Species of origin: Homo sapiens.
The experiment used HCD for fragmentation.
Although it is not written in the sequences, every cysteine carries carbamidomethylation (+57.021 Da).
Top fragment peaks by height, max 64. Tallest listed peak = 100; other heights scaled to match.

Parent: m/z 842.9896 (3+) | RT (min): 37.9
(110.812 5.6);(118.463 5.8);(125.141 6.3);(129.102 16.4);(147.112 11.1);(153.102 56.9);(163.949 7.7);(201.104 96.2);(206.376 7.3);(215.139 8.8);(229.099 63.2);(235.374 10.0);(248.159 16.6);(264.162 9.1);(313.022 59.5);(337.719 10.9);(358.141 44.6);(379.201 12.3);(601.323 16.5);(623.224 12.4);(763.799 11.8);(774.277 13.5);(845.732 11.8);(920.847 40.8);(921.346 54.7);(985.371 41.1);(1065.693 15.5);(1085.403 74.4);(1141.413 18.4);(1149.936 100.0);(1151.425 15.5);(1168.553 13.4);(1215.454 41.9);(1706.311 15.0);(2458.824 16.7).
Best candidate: PMEAEEAEDEEDDRDEEEMTK (confidence 0.90)
PTMs: none | Chemical formula: C98H151N25O49S2 | Error: -2.5 ppm | Cleavages seen: 8 of 20 | Protein: Cell division cycle and apoptosis regulator protein 1 (CCAR1, Q8IX12) | Observed mass: 2525.947 Da | Order not shown by the fragments: A4-E5, A7-E18
Assignments:
129.102  y1-H2O
147.112  y1
201.104  a2
229.099  b2
248.159  y2
358.141  b3
379.201  y3
920.847  y15++
921.346  y15++ 13C
985.371  y16++
1085.403  y18++
1141.413  y19-NH3++
1149.936  y19++
1215.454  y20++